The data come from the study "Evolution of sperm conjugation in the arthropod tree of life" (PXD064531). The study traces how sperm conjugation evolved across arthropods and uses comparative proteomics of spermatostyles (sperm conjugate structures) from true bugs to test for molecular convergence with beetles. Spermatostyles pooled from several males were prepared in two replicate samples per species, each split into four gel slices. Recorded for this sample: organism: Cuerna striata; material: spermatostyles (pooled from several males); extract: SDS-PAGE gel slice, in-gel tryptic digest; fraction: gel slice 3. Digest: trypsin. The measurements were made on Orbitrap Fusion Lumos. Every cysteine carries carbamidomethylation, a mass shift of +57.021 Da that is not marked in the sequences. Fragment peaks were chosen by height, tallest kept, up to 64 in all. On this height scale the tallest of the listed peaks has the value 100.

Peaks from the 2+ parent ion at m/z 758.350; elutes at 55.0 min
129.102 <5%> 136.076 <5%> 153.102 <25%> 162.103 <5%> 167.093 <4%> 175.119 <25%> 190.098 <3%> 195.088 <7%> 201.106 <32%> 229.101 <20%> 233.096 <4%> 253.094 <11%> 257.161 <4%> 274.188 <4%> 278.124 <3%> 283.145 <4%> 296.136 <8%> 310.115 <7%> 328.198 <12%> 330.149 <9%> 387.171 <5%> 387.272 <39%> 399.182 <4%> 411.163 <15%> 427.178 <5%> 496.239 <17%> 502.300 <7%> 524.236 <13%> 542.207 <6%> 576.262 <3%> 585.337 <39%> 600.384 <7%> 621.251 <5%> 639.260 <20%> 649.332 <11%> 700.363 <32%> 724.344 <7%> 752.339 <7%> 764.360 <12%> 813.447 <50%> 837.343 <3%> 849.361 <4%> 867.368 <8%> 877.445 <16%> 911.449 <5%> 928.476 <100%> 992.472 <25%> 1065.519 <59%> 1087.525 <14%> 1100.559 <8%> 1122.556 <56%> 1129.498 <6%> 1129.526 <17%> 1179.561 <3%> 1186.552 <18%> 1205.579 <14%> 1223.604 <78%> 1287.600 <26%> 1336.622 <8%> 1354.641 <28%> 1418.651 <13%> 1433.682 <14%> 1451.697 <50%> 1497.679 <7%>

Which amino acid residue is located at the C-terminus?
Arginine, i.e. R.

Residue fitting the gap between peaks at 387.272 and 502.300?
A residue mass of 115.027, that of aspartate (D), matches the observed gap of 115.028.

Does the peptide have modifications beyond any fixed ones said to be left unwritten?
Yes, the following: oxidation on M9.

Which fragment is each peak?
175.119 is y1, 274.188 is y2, 387.272 is y3, 502.300 is y4, 649.332 is y5, 764.360 is y6, 877.445 is y7, 992.472 is y8, 1129.526 is y9, 1186.552 is y10, 1287.600 is y11, 1418.651 is y12, 229.101 is b2, 330.149 is b3, 387.171 is b4, 639.260 is b6, 752.339 is b7, 867.368 is b8, 257.161 is y2-NH3, 585.337 is y5-CH4SO, 700.363 is y6-CH4SO, 813.447 is y7-CH4SO, 928.476 is y8-CH4SO, 1122.556 is y10-CH4SO, 1223.604 is y11-CH4SO, 1354.641 is y12-CH4SO, 621.251 is b6-H2O, 849.361 is b8-H2O, 201.106 is a2, 724.344 is a7, 278.124 is internal-TGH-H2O, 296.136 is internal-TGH, 310.115 is internal-GHD, 411.163 is internal-TGHD, 427.178 is internal-MTGH

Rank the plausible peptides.
PMTGHDIDM(ox)DLVR, almost certain, 99%

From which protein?
Uncharacterized protein (g.35895, A0A1B6EMD9, Cuerna arida), residues 381 to 393 (shared; other genes: 4).

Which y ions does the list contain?
y1, y2, y3, y4, y5, y6, y7, y8, y9, y10, y11 and y12.

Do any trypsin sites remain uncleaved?
None.

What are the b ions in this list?
b2, b3, b4, b6, b7 and b8.